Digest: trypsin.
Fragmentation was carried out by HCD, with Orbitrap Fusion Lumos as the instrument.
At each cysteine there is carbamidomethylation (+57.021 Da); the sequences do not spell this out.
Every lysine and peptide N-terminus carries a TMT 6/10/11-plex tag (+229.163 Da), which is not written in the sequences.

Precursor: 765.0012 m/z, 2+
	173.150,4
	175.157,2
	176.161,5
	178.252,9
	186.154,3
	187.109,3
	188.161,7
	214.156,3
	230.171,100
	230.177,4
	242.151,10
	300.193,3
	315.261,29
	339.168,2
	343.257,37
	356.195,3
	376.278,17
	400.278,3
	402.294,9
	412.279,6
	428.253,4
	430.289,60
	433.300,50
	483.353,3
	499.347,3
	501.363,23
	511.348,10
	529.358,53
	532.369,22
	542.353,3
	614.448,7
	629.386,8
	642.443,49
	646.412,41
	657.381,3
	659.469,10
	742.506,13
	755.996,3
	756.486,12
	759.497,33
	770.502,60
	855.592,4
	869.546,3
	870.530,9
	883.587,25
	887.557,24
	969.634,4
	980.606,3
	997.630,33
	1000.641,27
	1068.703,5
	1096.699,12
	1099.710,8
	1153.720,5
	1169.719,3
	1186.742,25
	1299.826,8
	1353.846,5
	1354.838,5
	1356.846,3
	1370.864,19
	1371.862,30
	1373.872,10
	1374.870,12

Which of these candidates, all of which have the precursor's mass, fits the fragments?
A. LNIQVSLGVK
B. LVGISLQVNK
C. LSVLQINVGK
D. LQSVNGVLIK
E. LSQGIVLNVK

C, that is, LSVLQINVGK. Tally of matched b and y ions: 6 for A, 5 for B, 18 for C, 4 for D and 6 for E.

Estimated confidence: 99%
Marked peaks:
230.171: cleaved tag
430.289: b2
770.502: b5
529.358: b3
433.300: y2
642.443: b4
646.412: y4
343.257: b1
759.497: y5
997.630: b7
315.261: a1
1000.641: y7
883.587: b6
1186.742: y9
887.557: y6
501.363: a3
532.369: y3
376.278: y1
742.506: a5
1096.699: b8
756.486: precursor-17^2
242.151: int. LQ
511.348: b3-18
870.530: y6-17
402.294: a2
1099.710: y8
629.386: y4-17
614.448: a4
412.279: b2-18
1153.720: b9
1068.703: a8
969.634: a7
428.253: int. SVLQ
855.592: a6
300.193: int. SVL
980.606: b7-17
755.996: precursor-18^2
356.195: int. QIN
214.156: int. LQ-28
1169.719: y9-17
187.109: int. SV